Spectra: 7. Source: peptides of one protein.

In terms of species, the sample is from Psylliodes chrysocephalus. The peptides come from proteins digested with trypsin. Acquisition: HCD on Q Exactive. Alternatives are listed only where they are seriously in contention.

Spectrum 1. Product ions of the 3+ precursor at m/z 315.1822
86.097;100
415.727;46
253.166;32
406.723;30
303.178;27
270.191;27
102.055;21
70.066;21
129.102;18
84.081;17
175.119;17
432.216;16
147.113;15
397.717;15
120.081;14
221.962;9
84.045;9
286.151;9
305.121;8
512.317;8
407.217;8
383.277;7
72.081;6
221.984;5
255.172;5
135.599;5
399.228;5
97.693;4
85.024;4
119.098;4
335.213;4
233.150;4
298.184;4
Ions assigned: 84.045 = Imm-E-18; 86.097 = Imm-L/I; 102.055 = Imm-E; 135.599 = b(2)^2+; 175.119 = y(1); 253.166 = b(2)-17; 270.191 = b(2); 286.151 = y(2)-17; 303.178 = y(2); 383.277 = b(3); 406.723 = y(6)-18^2+; 407.217 = y(6)-17^2+; 415.727 = y(6)^2+; 432.216 = y(3); 512.317 = b(4)
Best hit: IRLEEQR
Certainty: confident, 99%

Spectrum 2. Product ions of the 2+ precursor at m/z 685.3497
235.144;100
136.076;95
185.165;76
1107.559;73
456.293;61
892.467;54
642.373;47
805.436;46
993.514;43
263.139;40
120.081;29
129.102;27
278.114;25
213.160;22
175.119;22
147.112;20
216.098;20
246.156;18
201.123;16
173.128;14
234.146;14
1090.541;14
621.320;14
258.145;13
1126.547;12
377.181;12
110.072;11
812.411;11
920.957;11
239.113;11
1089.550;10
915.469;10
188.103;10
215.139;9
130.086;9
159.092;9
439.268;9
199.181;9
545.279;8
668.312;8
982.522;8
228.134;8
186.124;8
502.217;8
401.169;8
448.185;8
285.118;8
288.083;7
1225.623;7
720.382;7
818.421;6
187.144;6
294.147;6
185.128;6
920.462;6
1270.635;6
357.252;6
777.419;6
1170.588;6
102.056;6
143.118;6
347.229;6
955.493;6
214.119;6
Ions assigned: 136.076 = Imm-Y; 159.092 = Imm-W; 175.119 = y(1); 185.128 = internal LA; 188.103 = internal NT-28; 216.098 = internal NT; 235.144 = a(2); 246.156 = y(2); 263.139 = b(2); 278.114 = internal YN; 377.181 = b(3); 439.268 = y(4)-17; 456.293 = y(4); 545.279 = y(9)-18^2+; 642.373 = y(5); 805.436 = y(6); 892.467 = y(7); 993.514 = y(8); 1089.550 = y(9)-18; 1090.541 = y(9)-17; 1107.559 = y(9)
Best hit: VYNTSYWPLAR
Certainty: confident, 99%

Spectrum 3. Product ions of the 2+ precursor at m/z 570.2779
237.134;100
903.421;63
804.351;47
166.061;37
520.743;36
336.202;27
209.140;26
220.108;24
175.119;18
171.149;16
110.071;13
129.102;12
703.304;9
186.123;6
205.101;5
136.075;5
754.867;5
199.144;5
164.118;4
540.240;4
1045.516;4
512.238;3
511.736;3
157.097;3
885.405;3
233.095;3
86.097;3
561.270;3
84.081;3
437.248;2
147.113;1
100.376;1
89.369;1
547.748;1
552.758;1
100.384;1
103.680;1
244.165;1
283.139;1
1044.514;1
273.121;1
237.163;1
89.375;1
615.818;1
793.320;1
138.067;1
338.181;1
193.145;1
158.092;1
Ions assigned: 110.071 = Imm-H; 136.075 = Imm-Y; 158.092 = y(1)-17; 175.119 = y(1); 209.140 = a(2); 237.134 = b(2); 273.121 = y(2)-17; 336.202 = b(3); 338.181 = internal HVT; 437.248 = b(4); 511.736 = y(8)-18^2+; 512.238 = y(8)-18^2+ iso1; 520.743 = y(8)^2+; 540.240 = y(4); 561.270 = p-18^2+; 703.304 = y(5); 804.351 = y(6); 885.405 = y(7)-18; 903.421 = y(7)
Best hit: VHVTYSYDR
Certainty: confident, 99%

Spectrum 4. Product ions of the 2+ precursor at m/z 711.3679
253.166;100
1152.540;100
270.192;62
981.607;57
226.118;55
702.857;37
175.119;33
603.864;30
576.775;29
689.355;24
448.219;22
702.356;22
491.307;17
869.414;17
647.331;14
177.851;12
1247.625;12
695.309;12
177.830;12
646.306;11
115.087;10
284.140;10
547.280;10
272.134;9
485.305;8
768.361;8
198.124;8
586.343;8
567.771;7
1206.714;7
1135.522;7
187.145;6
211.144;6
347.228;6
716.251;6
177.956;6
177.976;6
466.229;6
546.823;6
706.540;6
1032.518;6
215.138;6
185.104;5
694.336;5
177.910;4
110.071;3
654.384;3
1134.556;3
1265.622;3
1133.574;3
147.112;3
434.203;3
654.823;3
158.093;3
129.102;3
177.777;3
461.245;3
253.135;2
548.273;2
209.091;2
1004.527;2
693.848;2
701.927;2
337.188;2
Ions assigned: 158.093 = y(1)-17; 175.119 = y(1); 253.166 = b(2)-17; 270.192 = b(2); 272.134 = y(2)-17; 284.140 = internal PW; 461.245 = y(4); 548.273 = y(5); 567.771 = y(10)-18^2+; 576.775 = y(10)^2+; 646.306 = y(11)-17^2+; 654.384 = b(5); 654.823 = y(11)^2+; 702.356 = p-18^2+; 702.857 = p-17^2+; 768.361 = y(7); 869.414 = y(8); 1004.527 = a(9); 1032.518 = b(9); 1133.574 = b(10); 1135.522 = y(10)-17; 1152.540 = y(10); 1247.625 = b(11)
Best hit: LRPWTGYSATNR
Certainty: confident, 99%

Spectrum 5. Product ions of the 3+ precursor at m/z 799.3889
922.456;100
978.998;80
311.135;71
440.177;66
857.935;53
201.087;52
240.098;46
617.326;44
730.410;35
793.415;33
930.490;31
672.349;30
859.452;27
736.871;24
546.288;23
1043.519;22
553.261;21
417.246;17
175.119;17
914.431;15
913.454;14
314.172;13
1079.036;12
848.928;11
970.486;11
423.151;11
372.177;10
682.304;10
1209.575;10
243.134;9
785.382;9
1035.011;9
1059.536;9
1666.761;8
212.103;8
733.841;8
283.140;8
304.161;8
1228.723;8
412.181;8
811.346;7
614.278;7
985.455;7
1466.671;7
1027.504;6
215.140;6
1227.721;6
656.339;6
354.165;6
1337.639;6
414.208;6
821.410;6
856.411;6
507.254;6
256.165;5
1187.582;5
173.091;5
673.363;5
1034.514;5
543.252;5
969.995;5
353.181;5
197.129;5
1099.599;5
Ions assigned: 173.091 = internal AE-28; 175.119 = y(1); 201.087 = internal AE; 212.103 = a(2); 215.140 = internal EL-28; 240.098 = b(2); 243.134 = internal EL; 283.140 = a(3); 304.161 = y(2); 311.135 = b(3); 314.172 = internal AEL; 354.165 = internal ELE-18; 372.177 = internal ELE; 412.181 = a(4); 414.208 = internal ERQ; 417.246 = y(3); 423.151 = b(4)-17; 440.177 = b(4); 543.252 = internal ERQE; 546.288 = y(4); 553.261 = b(5); 617.326 = y(5); 672.349 = y(11)^2+; 682.304 = b(6); 730.410 = y(6); 733.841 = b(12)^2+; 736.871 = y(12)^2+; 793.415 = y(13)^2+; 811.346 = b(7); 848.928 = y(14)-18^2+; 857.935 = y(14)^2+; 859.452 = y(7); 922.456 = y(15)^2+; 930.490 = y(8); 969.995 = y(16)-18^2+; 970.486 = y(16)-17^2+; 978.998 = y(16)^2+; 1034.514 = y(17)-18^2+; 1035.011 = y(17)-17^2+; 1043.519 = y(17)^2+; 1059.536 = y(9); 1079.036 = y(18)^2+; 1187.582 = y(10); 1209.575 = b(10); 1337.639 = b(11); 1466.671 = b(12); 1666.761 = b(14)
Best hit: [Gln->pyro-Glu]-QQAELEELERQEAELAELER
Certainty: confident, 99%

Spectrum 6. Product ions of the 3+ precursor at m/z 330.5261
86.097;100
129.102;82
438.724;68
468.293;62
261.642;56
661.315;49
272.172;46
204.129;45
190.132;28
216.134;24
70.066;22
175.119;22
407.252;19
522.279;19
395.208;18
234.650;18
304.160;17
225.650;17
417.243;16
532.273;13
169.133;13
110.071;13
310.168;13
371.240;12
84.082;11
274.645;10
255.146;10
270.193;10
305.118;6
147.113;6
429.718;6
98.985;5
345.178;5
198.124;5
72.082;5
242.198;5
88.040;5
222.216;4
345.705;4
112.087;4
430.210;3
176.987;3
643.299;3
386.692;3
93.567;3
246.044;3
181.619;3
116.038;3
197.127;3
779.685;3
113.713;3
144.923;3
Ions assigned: 70.066 = Imm-P; 72.082 = Imm-V; 86.097 = Imm-L/I; 88.040 = Imm-D; 110.071 = Imm-H; 112.087 = Imm-R-17; 169.133 = internal PV-28; 175.119 = y(1); 197.127 = internal PV; 204.129 = b(3)^2+; 234.650 = y(4)^2+; 242.198 = a(2); 255.146 = y(2)-17; 261.642 = b(4)^2+; 270.193 = b(2); 272.172 = y(2); 310.168 = b(5)^2+; 371.240 = y(3); 407.252 = b(3); 468.293 = y(4); 522.279 = b(4)
Best hit: RIHDPVPR
Certainty: confident, 99%

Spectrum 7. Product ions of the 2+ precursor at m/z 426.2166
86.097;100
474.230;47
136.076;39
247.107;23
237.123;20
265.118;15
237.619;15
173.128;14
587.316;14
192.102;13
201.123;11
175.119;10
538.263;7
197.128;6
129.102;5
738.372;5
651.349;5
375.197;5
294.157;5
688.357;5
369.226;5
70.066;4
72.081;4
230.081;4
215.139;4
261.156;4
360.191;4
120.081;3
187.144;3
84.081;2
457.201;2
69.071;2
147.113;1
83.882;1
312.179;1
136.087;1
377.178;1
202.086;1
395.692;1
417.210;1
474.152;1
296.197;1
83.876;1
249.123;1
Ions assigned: 70.066 = Imm-P; 86.097 = Imm-L/I; 136.076 = Imm-Y; 175.119 = y(1); 187.144 = internal TL-28; 197.128 = internal TL-18; 215.139 = internal TL; 237.123 = a(2); 237.619 = y(4)^2+; 247.107 = b(2)-18; 265.118 = b(2); 360.191 = b(3)-18; 377.178 = y(3); 417.210 = p-18^2+; 457.201 = y(4)-17; 474.230 = y(4); 587.316 = y(5); 688.357 = y(6)
Best hit: YTLPSDR
Certainty: confident, 99%
Further peaks fit a co-eluting peptide: ISLYNNK [z=2] - 147.113 = y(1); 201.123 = b(2); 261.156 = y(2); 375.197 = y(3); 538.263 = y(4); 651.349 = y(5); 738.372 = y(6)

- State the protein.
  Uncharacterized protein (PSYICH_LOCUS8518, A0A9P0GG61).

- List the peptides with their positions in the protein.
  VHVTYSYDR (42-50), LRPWTGYSATNR (88-99), VYNTSYWPLAR (150-160), YTLPSDR (284-290), RIHDPVPR (315-322), IRLEEQR (603-609), QQAELEELERQEAELAELER (766-785).

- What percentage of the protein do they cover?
  Coverage = 74/888 residues = 8%.